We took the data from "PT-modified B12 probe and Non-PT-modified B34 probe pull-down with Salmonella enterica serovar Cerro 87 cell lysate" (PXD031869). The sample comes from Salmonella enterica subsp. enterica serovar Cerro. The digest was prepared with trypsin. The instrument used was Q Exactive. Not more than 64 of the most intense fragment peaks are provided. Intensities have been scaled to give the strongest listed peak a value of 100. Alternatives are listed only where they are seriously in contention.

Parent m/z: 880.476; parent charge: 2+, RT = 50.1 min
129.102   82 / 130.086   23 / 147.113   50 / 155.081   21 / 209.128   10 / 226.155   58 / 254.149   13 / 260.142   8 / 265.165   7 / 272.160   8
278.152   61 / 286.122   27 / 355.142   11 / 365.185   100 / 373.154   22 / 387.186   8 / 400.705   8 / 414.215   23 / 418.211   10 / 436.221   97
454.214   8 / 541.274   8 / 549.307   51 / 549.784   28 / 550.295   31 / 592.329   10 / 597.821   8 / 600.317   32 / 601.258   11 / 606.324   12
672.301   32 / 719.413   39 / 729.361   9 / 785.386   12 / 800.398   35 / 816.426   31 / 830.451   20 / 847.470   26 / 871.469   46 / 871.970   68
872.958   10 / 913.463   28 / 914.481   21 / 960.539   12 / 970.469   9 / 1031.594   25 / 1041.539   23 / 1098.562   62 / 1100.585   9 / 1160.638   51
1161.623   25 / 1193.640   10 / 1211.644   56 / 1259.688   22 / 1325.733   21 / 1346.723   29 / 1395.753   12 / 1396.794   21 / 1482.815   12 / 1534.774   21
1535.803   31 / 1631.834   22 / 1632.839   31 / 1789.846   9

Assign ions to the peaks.
147.113: y(1) +K, 278.152: y(2) +M, 365.185: y(3) +S, 436.221: y(4) +A, 549.307: y(5) +I, 719.413: y(7) +GI, 847.470: y(8) +Q, 1031.594: y(10) +AI, 1160.638: y(11) +E, 1259.688: y(12) +V, 1346.723: y(13) +S, 1631.834: y(16) +PGM, 816.426: y(16)(2+), 226.155: b(2) +KP, 414.215: b(4) +GM, 600.317: b(6) +SV, 729.361: b(7) +E, 800.398: b(8) +A, 400.705: b(8)(2+), 1041.539: b(10) +IQ, 1098.562: b(11) +G, 549.784: b(11)(2+), 1211.644: b(12) +I, 606.324: b(12)(2+), 1395.753: b(14) +IA, 1482.815: b(15) +S, 129.102: y(1)-H2O, 130.086: y(1)-NH3, 260.142: y(2)-H2O, 418.211: y(4)-H2O, 830.451: y(8)-NH3, 209.128: b(2)-NH3, 265.165: b(3)-H2O, 541.274: b(11)-NH3(2+), 1193.640: b(12)-H2O, 871.469: prec-H2O(2+), 871.970: prec-NH3(2+), 155.081: internal PG, 254.149: internal IAS-H2O, 272.160: internal IAS, 286.122: internal PGM, 373.154: internal PGMS, 387.186: internal SVEA, 1632.839: y(16) iso1

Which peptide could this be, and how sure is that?
KPGMSVEAIQGIIASMK - firm

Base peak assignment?
Peak at m/z 365.185, assigned y(3): the last 3 residues (SMK), charge 1+.

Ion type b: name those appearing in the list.
b2, b4, b6, b7, b8, b10, b11, b12, b14 and b15.

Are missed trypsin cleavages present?
No site was missed.